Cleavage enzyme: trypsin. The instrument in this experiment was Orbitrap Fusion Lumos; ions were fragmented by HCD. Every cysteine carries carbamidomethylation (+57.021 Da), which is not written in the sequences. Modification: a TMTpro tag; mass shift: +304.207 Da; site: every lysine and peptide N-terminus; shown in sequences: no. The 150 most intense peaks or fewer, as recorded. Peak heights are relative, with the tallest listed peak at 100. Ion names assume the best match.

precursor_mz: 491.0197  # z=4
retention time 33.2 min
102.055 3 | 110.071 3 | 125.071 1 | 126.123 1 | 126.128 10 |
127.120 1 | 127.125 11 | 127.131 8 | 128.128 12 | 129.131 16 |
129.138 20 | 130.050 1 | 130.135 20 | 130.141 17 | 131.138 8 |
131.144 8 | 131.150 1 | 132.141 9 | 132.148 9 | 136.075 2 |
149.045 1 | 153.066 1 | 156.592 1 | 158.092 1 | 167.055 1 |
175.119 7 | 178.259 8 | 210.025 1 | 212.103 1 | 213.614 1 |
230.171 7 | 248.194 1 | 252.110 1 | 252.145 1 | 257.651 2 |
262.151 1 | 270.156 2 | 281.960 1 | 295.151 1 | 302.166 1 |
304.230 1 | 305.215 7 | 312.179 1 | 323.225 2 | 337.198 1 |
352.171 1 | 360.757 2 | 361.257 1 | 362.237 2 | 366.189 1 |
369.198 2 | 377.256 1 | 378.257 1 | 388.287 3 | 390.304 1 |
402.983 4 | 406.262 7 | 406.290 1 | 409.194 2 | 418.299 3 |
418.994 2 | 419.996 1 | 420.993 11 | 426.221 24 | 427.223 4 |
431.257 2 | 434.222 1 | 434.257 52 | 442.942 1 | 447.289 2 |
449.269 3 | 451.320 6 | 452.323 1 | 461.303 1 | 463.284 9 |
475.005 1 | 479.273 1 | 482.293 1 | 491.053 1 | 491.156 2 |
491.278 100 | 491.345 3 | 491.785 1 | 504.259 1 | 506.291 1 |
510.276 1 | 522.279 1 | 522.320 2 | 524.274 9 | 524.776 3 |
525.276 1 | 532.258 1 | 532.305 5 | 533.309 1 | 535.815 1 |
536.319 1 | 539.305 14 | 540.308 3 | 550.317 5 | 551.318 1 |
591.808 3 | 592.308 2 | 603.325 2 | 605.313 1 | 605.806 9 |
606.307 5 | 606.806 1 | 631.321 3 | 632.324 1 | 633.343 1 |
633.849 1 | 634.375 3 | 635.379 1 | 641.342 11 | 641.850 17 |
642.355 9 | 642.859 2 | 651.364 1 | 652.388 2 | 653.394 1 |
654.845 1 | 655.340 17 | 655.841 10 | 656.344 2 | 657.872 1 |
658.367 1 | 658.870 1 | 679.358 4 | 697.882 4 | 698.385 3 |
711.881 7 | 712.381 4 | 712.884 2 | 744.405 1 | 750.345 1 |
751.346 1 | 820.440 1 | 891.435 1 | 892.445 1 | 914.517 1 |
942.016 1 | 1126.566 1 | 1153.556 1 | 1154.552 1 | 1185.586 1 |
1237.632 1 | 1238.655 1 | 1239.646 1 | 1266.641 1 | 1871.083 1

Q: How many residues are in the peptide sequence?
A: 15 residues long.

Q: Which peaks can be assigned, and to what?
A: 175.119 is y(1) +R; 312.179 is y(2) +H; 156.592 is y(2)++; 369.198 is y(3) +G; 426.221 is y(4) +G; 213.614 is y(4)++; 539.305 is y(5) +L; 270.156 is y(5)++; 652.388 is y(6) +I; 914.517 is y(8) +YV; 535.815 is y(9)++ +R; 641.850 is y(11)++ +PD; 362.237 is b(1) +G; 449.269 is b(2) +S; 550.317 is b(3) +T; 679.358 is b(4) +E; 891.435 is b(6) +PD; 524.274 is b(7)++ +R; 605.806 is b(8)++ +Y; 655.340 is b(9)++ +V; 711.881 is b(10)++ +I; 158.092 is y(1)-NH3; 295.151 is y(2)-NH3; 352.171 is y(3)-NH3; 409.194 is y(4)-NH3; 522.279 is y(5)-NH3; 633.343 is y(11)-NH3++; 431.257 is b(2)-H2O; 532.305 is b(3)-H2O; 522.320 is a(3); 651.364 is a(4); 252.110 is int GGH; 631.321 is int PDRYV; 744.405 is int PDRYVI; 102.055 is immonium E; 110.071 is immonium H; 136.075 is immonium Y; 305.215 is tag ion; 126.123 is tag reporter; 126.128 is tag reporter; 127.120 is tag reporter; 127.125 is tag reporter; 127.131 is tag reporter; 128.128 is tag reporter; 129.131 is tag reporter; 129.138 is tag reporter; 130.135 is tag reporter; 130.141 is tag reporter; 131.138 is tag reporter; 131.144 is tag reporter; 131.150 is tag reporter; 132.141 is tag reporter; 132.148 is tag reporter; 427.223 is y(4) 13C; 524.776 is b(7)++ 13C; 525.276 is b(7)++ 13C2; 533.309 is b(3)-H2O 13C; 536.319 is y(9)++ 13C; 540.308 is y(5) 13C; 551.318 is b(3) 13C; 606.307 is b(8)++ 13C; 606.806 is b(8)++ 13C2; 632.324 is int PDRYV 13C; 633.849 is y(11)-NH3++ 13C; 642.355 is y(11)++ 13C; 642.859 is y(11)++ 13C2; 653.394 is y(6) 13C; 655.841 is b(9)++ 13C; 656.344 is b(9)++ 13C2; 712.381 is b(10)++ 13C; 712.884 is b(10)++ 13C2; 892.445 is b(6) 13C

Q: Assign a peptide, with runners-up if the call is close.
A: GSTEPDRYVILGGHR (0.99)

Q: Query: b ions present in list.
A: b1, b2, b3, b4, b6, b7, b8, b9 and b10.

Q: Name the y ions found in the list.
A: y1, y2, y3, y4, y5, y6, y8, y9 and y11.

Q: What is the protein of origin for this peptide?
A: N-acetylated-alpha-linked acidic dipeptidase 2 (Naalad2, Q9CZR2), residues 354 to 368.